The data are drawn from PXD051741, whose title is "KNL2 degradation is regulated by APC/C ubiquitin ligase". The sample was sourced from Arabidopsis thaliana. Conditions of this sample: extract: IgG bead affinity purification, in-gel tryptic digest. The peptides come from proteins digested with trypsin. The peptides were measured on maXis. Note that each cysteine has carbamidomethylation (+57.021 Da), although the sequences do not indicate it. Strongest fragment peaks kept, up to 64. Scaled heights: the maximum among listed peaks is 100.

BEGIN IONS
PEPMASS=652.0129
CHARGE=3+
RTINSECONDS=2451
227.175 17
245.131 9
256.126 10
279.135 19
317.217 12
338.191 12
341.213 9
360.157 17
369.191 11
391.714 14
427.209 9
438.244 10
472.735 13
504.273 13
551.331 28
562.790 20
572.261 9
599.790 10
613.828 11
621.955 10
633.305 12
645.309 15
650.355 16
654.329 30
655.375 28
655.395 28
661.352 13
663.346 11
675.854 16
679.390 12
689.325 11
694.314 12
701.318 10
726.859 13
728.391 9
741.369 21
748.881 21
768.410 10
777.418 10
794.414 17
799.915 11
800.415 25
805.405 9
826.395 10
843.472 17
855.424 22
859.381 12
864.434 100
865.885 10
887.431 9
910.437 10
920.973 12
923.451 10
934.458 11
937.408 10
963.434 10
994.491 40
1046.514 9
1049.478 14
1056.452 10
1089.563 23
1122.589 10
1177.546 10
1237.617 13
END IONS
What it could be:
* LIETFLDKAEDQPHIGK, 99%
Elemental formula: C88H140N22O28 | Precursor mass error: -2.0 ppm | Intensity explained: 32% | Backbone bonds with an ion: 12 of 16 | Source protein: Protein EXPORTIN 1A (XPO1, Q9SMV6) | Location: 761-777 | Taxon: Arabidopsis thaliana | Residues the ladder does not order: T4-F5, P13-H14, I15-K17
Assigned peaks: 227.175 -> b2 | 317.217 -> y3 | 551.331 -> y5 | 675.854 -> y12^2 | 679.390 -> y6 | 794.414 -> y7 | 799.915 -> y14^2 | 855.424 -> y15-H2O^2 | 864.434 -> y15^2 | 920.973 -> y16^2 | 923.451 -> y8 | 994.491 -> y9 | 1122.589 -> y10 | 1237.617 -> y11